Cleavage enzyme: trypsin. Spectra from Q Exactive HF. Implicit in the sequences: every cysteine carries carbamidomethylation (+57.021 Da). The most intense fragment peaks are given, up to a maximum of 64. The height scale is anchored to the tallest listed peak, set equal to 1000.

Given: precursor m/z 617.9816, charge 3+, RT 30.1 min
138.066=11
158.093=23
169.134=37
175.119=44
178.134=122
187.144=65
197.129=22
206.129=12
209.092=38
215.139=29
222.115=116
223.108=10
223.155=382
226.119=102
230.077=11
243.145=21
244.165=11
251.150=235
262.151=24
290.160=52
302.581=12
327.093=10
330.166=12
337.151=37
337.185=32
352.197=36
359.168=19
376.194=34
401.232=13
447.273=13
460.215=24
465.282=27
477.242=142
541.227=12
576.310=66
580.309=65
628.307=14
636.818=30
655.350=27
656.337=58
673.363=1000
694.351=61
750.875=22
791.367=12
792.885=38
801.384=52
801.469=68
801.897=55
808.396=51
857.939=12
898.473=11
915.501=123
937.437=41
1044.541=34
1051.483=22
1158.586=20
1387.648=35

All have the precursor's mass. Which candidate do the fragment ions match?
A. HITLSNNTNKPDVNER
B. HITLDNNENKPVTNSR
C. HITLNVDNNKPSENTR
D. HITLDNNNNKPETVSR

B

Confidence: near certain
Peak assignments: {"y1": 175.119, "y2": 262.151, "y3": 376.194, "y4": 477.242, "y5": 576.310, "y6": 673.363, "y6(2+)": 337.185, "y7(2+)": 401.232, "y8": 915.501, "y9": 1044.541, "y10": 1158.586, "y11(2+)": 636.818, "y12": 1387.648, "y13(2+)": 750.875, "y15(2+)": 857.939, "b2": 251.150, "b3": 352.197, "b4": 465.282, "b5": 580.309, "b6": 694.351, "b7": 808.396, "b8": 937.437, "b9": 1051.483, "y1-NH3": 158.093, "y3-NH3": 359.168, "y4-NH3": 460.215, "y6-H2O": 655.350, "y6-NH3": 656.337, "y8-NH3": 898.473, "y11-NH3(2+)": 628.307, "y14-NH3(2+)": 792.885, "b4-H2O": 447.273, "b7-NH3": 791.367, "a2": 223.155, "PV-CO internal": 169.134, "IT-CO internal": 187.144, "PV internal": 197.129, "IT internal": 215.139, "DN internal": 230.077, "NK internal": 243.145, "TLD internal": 330.166}